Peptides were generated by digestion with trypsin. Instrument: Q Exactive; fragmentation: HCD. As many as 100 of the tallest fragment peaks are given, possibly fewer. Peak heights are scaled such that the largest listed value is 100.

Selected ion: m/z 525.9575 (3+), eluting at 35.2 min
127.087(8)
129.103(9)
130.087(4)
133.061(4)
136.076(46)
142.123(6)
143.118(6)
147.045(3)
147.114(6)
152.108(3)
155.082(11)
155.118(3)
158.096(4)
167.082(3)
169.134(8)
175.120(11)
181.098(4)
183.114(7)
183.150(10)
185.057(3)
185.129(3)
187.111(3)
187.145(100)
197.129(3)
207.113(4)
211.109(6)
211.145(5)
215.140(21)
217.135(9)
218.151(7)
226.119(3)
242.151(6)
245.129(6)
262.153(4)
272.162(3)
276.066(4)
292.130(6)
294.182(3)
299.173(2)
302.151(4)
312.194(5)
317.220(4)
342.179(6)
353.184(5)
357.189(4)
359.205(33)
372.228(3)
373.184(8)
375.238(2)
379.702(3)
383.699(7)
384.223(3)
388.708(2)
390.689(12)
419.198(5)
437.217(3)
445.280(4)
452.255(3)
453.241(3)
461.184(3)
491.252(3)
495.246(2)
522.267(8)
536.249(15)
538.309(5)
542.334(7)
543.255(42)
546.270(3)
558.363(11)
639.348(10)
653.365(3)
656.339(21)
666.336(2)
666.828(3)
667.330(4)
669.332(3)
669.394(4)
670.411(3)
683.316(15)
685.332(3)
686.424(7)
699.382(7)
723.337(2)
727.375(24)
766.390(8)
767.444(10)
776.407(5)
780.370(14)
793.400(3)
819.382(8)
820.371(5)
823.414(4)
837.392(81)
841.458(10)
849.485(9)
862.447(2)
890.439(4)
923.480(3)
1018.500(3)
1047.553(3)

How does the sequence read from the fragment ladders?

Precursor at m/z 525.9575 and 3+, hence neutral mass 1574.851 Da.

The y series goes from the C-terminus, and its starting value is water plus a proton (19.018):
y1 147.114: +128.096 = K
y2 218.151: +71.037 = A
y3 317.220: +99.069 = V
y4 445.280: +128.060 = Q
y5 558.363: +113.083 = L/I
y6 686.424: +128.061 = Q
y7 849.485: +163.061 = Y
Whole peptide (MH+) minus the last y ion: 726.37 = a gap, not read here

In the b series, reading runs from the N-terminus and begins at a proton (1.007):
b ion 357.189: +356.182 = a gap, not read here
b ion 543.255: +186.066 = a gap that may be W, or A + D, or E + G (this step gives no order)
b ion 656.339: +113.084 = L/I
b ion 727.375: +71.036 = A
b ion 890.439: +163.064 = Y
b ion 1018.500: +128.061 = Q

Reading, N- to C-terminus: [356.182][186.066]LAYQLQVAK (unresolved stretches are given as masses). L = Leu or Ile.

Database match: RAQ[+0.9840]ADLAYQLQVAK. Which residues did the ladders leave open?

The gap of 356.182 is RAQ[+0.9840], calculated 356.181.
The gap of 186.066 is AD, calculated 186.064.
The whole peptide comes to 1574.842 Da, against 1574.851 measured.

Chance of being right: 98%
Ions assigned:
129.103: y1-H2O
130.087: y1-NH3
136.076: immonium Y
147.114: y1
218.151: y2
299.173: int QVA
317.220: y3
357.189: b3
445.280: y4
452.255: y8-NH3^2
543.255: b5
558.363: y5
656.339: b6
669.394: y6-NH3
686.424: y6
699.382: a7
727.375: b7
849.485: y7
862.447: a8
890.439: b8
1018.500: b9